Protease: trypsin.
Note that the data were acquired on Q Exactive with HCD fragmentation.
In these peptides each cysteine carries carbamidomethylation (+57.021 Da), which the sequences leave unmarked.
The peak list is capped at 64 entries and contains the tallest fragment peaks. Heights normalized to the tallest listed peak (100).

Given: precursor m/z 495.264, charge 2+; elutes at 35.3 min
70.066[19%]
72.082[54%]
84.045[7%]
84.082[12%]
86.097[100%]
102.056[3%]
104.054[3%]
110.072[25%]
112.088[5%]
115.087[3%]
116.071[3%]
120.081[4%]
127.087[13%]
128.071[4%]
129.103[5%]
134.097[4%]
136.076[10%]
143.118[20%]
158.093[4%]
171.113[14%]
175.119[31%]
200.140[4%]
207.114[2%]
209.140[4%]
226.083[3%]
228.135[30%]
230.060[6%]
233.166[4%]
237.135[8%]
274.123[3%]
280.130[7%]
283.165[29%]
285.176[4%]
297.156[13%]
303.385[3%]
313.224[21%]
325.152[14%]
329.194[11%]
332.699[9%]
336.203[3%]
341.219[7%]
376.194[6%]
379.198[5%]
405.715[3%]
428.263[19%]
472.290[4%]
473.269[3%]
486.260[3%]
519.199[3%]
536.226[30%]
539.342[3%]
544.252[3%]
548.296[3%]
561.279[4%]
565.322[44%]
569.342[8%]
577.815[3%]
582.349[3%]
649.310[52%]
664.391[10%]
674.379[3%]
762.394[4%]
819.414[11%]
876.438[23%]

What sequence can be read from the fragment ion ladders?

A precursor at m/z 495.264 with charge 2+ means a neutral mass of 988.513 Da.

Reading the y ions from the C-terminus, with water plus a proton (19.018) as the start:
y1 175.119: +156.101 = R
y3 376.194: +201.075 = a gap consistent with N + S
y4 536.226: +160.032 = C(+57.02)
y5 649.310: +113.084 = L/I
y6 762.394: +113.084 = L/I
y7 819.414: +57.020 = G
y8 876.438: +57.024 = G
MH+ minus the last y ion: 113.08 = L/I

b series, read from the N-terminus, starting from a proton (1.007):
b2 171.113: +170.106 = a gap consistent with A + V, or G + L/I
b3 228.135: +57.022 = G
b4 341.219: +113.084 = L/I

The steps fix LGGLLC{201.075}R, where a mass stands for residues that they leave open. Read L as L or I.

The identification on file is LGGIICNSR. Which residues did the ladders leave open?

201.075: NS, 201.075 by calculation
Calculated mass 988.512 Da; observed 988.513 Da.

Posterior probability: 0.99
Peak assignments: imm L/I = 86.10; imm R-NH3 = 112.09; a2 = 143.12; y1-NH3 = 158.09; b2 = 171.11; y1 = 175.12; a3 = 200.14; b3 = 228.14; internal-IC = 274.12; a4 = 313.22; b4 = 341.22; y3 = 376.19; parent-H2O(2+) = 486.26; y4-NH3 = 519.20; y4 = 536.23; y5 = 649.31; y6 = 762.39; y7 = 819.41; y8 = 876.44